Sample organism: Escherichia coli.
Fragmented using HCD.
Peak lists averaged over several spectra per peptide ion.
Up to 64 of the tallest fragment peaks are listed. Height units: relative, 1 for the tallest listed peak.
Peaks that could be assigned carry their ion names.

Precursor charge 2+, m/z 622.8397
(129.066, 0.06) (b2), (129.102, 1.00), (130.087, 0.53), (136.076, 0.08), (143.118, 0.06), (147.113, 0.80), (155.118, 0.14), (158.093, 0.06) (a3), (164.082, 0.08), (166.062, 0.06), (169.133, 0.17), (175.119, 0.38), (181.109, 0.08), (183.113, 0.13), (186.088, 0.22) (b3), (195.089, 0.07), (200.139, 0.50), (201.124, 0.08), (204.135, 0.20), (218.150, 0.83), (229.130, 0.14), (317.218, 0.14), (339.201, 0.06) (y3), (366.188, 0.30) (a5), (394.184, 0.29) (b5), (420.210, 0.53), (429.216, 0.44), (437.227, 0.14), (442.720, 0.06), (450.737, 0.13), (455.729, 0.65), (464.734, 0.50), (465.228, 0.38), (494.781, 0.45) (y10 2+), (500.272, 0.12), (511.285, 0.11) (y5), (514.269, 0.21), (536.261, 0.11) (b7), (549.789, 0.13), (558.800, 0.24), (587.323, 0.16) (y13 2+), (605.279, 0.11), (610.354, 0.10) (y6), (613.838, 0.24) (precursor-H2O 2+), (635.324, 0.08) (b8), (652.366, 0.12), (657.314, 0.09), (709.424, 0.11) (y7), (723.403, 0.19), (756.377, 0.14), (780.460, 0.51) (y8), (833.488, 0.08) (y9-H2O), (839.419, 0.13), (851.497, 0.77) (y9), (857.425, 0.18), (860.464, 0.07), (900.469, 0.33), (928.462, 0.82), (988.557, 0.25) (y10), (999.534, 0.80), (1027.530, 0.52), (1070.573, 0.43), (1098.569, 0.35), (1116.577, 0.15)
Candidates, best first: {"AGGAHAAVVTAVAK plus a sodium ion in place of a proton (+21.982 Da), site not determined": "99%"}